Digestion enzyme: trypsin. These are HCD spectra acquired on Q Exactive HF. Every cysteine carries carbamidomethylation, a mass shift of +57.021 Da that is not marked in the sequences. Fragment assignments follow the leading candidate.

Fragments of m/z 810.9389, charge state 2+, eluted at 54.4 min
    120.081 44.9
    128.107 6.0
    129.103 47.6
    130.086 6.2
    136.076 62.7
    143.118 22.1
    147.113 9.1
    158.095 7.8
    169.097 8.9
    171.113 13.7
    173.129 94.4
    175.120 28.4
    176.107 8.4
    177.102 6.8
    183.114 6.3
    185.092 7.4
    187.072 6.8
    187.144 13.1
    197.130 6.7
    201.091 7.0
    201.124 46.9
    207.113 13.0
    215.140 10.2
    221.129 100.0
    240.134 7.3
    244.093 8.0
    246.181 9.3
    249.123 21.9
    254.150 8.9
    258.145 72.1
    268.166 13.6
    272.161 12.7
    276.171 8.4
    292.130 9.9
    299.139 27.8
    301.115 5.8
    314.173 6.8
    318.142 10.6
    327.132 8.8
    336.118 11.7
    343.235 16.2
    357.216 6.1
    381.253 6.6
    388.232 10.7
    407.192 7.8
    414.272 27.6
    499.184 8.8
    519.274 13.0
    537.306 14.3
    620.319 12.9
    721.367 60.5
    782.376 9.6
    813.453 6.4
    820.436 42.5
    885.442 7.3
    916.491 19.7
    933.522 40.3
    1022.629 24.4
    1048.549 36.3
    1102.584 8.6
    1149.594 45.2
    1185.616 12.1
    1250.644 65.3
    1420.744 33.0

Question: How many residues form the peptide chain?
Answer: 16 residues in total.

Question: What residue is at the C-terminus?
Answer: R (arginine).

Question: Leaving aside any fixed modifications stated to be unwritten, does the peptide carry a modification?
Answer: Modifications to report: none.

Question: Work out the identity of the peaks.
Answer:
175.120,y1
388.232,y4
519.274,y5
620.319,y6
721.367,y7
820.436,y8
933.522,y9
1048.549,y10
1149.594,y11
1250.644,y12
1420.744,y14
201.124,b2
258.145,b3
158.095,y1-NH3
916.491,y9-NH3
183.114,b2-H2O
240.134,b3-H2O
173.129,a2
143.118,GL-CO internal
171.113,GL internal
187.144,LT-CO internal
197.130,LT-H2O internal
215.140,LT internal
254.150,GLT-H2O internal
272.161,GLT internal

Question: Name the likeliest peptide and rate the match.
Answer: TVGLTTDLVTTMGGVR 0.99

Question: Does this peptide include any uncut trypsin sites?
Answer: There are none.

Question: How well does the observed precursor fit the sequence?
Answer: The m/z should be 810.9349 in theory, so the error is +4.9 ppm.

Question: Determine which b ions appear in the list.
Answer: b2 and b3.